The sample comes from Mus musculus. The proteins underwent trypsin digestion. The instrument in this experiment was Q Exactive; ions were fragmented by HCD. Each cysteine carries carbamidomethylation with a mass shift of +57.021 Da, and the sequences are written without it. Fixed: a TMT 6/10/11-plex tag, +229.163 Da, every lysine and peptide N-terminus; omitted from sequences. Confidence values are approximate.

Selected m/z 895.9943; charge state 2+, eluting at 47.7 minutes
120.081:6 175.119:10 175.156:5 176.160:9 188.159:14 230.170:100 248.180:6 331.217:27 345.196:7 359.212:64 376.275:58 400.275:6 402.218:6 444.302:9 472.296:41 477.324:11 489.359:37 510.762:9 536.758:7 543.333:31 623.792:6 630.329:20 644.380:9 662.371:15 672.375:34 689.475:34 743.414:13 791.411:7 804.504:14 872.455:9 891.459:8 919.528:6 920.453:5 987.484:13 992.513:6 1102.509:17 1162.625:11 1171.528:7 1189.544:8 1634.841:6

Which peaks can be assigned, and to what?
intact tag = 230.170 | a1 = 331.217 | b1 = 359.212 | y1 = 376.275 | a2 = 444.302 | b2 = 472.296 | y2 = 489.359 | b3 = 543.333 | a4 = 644.380 | b4 = 672.375 | y4 = 689.475 | b5 = 743.414 | y5 = 804.504 | b6 = 872.455 | y6 = 919.528 | b7 = 987.484 | b8 = 1102.509 | b9-H2O = 1171.528 | b9 = 1189.544

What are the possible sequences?
1) ELAEAQ[+0.9840]DDSILK | 99%